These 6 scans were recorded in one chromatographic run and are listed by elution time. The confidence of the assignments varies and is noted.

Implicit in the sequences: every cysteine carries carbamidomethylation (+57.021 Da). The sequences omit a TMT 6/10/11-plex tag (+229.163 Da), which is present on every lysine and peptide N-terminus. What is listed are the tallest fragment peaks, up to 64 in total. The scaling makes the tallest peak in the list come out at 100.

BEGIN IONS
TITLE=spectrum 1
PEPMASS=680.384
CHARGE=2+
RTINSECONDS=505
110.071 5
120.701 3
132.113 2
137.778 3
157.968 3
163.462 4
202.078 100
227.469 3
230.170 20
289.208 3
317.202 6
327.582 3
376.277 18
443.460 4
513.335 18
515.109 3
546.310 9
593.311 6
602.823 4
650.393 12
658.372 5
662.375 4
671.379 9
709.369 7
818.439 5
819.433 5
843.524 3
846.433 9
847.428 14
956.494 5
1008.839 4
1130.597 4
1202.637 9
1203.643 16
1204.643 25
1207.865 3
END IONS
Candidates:
- STQYHHK picked at isotope +1 - 0.98
Ion assignments: 230.170 (whole tag) | 513.335 (y2) | 376.277 (y1) | 650.393 (y3) | 546.310 (b3) | 846.433 (b5) | 709.369 (b4) | 317.202 (b1) | 110.071 (imm(H)) | 818.439 (a5) | 289.208 (a1)

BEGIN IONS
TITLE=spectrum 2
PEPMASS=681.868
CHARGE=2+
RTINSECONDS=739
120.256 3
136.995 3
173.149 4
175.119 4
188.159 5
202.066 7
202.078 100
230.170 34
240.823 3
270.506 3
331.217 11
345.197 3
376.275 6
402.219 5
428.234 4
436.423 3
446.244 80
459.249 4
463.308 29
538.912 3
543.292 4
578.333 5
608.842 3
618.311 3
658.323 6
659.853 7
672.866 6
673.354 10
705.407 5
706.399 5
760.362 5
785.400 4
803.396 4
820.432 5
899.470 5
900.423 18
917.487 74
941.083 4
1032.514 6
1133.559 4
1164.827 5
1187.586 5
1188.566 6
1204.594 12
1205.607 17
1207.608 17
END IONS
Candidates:
- TDPNQN[+0.9840]SK - 0.95
Ion assignments: 446.244 (b2) | 917.487 (y6) | 230.170 (whole tag) | 463.308 (y2) | 900.423 (b6) | 331.217 (b1) | 673.354 (precursor-NH3^2+) | 1032.514 (y7) | 376.275 (y1) | 672.866 (precursor-H2O^2+) | 820.432 (y5) | 899.470 (y6-H2O) | 578.333 (y3) | 785.400 (b5) | 459.249 (y6^2+) | 543.292 (b3) | 428.234 (b2-H2O)

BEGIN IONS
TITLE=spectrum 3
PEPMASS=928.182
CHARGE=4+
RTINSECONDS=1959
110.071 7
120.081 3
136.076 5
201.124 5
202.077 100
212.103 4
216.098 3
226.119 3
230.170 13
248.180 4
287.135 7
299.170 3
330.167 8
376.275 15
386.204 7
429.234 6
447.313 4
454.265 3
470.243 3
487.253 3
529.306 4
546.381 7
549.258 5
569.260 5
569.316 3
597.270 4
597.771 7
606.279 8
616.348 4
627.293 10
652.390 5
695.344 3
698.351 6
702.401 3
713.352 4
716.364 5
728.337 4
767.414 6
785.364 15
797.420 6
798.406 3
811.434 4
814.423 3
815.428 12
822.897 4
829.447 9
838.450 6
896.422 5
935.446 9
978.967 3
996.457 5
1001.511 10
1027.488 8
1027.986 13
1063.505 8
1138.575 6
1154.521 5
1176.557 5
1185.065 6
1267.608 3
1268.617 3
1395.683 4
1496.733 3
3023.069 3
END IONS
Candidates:
- AGN[-17.0265]GDTGPNTGGMGSVAPSPEFTQEHYADFEK - 0.70
Ion assignments: 376.275 (y1) | 785.364 (b7) | 230.170 (whole tag) | 1027.986 (y15^2+ isotope) | 627.293 (b5) | 1001.511 (y6) | 935.446 (y13^2+) | 1027.488 (y15^2+) | 110.071 (imm(H)) | 1138.575 (y7) | 838.450 (y5) | 698.351 (y9^2+) | 767.414 (y4) | 652.390 (y3) | 136.076 (imm(Y)) | 1154.521 (b11) | 996.457 (b9) | 728.337 (b6) | 1395.683 (y9) | 978.967 (y14^2+) | 120.081 (imm(F)) | 1496.733 (y10) | 1268.617 (y8 isotope) | 1267.608 (y8) | 216.098 (internal-TGG)

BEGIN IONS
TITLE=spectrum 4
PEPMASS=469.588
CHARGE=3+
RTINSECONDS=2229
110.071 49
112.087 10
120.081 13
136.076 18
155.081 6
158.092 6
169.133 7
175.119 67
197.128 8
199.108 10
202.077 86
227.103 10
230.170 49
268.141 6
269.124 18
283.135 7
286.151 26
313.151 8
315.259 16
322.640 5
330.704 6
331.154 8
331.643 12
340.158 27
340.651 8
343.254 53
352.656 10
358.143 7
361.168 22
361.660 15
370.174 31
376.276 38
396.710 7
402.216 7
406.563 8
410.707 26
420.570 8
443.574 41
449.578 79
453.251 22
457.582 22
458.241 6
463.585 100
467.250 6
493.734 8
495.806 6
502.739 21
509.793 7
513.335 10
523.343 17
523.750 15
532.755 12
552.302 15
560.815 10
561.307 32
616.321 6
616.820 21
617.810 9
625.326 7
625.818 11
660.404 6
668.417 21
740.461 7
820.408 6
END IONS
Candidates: unidentified

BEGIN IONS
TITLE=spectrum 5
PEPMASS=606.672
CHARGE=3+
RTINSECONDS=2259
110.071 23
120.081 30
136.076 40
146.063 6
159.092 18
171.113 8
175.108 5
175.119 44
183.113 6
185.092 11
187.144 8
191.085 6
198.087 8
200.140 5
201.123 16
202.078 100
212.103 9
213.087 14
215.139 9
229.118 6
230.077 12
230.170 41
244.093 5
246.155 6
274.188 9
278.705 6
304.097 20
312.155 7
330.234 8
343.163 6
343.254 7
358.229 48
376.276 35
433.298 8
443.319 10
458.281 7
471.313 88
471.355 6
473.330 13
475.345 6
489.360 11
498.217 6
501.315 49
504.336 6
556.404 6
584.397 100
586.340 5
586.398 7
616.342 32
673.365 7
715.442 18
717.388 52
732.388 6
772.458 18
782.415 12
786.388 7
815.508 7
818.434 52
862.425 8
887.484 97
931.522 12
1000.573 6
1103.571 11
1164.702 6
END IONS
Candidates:
- QLIMGDLTTDNLVR - 0.99
Ion assignments: 584.397 (b3) | 887.484 (b6) | 471.313 (b2) | 717.388 (y6) | 818.434 (y7) | 501.315 (y4) | 358.229 (b1) | 175.119 (y1) | 230.170 (whole tag) | 616.342 (y5) | 304.097 (internal-MGD) | 772.458 (b5) | 715.442 (b4) | 201.123 (internal-DL-CO) | 931.522 (y8) | 230.077 (internal-DN) | 1103.571 (y10) | 443.319 (a2) | 215.139 (internal-LT) | 274.188 (y2) | 330.234 (a1) | 187.144 (internal-LT-CO) | 229.118 (internal-DL) | 556.404 (a3) | 1000.573 (b7) | 343.163 (internal-DNL)

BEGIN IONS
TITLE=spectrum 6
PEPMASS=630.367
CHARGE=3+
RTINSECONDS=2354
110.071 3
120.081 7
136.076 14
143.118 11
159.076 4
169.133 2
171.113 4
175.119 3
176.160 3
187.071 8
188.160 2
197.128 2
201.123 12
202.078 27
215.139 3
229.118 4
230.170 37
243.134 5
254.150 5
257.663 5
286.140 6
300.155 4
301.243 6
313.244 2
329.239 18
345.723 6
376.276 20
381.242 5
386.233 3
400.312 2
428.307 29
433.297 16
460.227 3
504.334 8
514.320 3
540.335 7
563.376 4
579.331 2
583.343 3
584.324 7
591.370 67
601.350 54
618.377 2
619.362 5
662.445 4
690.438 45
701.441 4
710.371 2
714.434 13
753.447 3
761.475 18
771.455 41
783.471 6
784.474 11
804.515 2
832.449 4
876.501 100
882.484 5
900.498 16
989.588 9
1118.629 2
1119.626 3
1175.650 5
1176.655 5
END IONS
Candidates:
- VVYVADLEGLN[-17.0265]AGK - 0.75
Ion assignments: 876.501 (b6) | 591.370 (b3) | 601.350 (y4) | 690.438 (b4) | 771.455 (y6) | 230.170 (whole tag) | 428.307 (b2) | 376.276 (y1) | 761.475 (b5) | 329.239 (b1) | 900.498 (y7) | 433.297 (y2) | 136.076 (imm(Y)) | 714.434 (y5) | 201.123 (internal-DL-CO) | 143.118 (internal-VA-CO) | 989.588 (b7) | 187.071 (internal-AD) | 504.334 (y3) | 584.324 (y4-NH3) | 286.140 (internal-VAD) | 301.243 (a1) | 243.134 (internal-LE) | 882.484 (y7-H2O) | 1176.655 (b9 isotope) | 1175.650 (b9) | 563.376 (a3) | 662.445 (a4) | 171.113 (internal-VA) | 229.118 (internal-DL) | 159.076 (internal-AD-CO) | 300.155 (internal-ADL) | 583.343 (y4-H2O) | 215.139 (internal-LE-CO) | 1119.626 (b8 isotope) | 386.233 (y6^2+) | 400.312 (a2) | 1118.629 (b8)

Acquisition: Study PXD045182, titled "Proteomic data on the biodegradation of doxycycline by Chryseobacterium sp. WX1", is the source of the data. Species of origin: Chryseobacterium sp. P567. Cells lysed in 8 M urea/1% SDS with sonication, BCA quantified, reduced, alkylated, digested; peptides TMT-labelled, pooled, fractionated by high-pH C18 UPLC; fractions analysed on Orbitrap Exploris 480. Sample details: strain: WX1; material: cells; time: 24 h; medium: doxycycline degradation medium. Digestion enzyme: trypsin. Spectra were acquired by HCD fragmentation; the instrument was Orbitrap Exploris 480.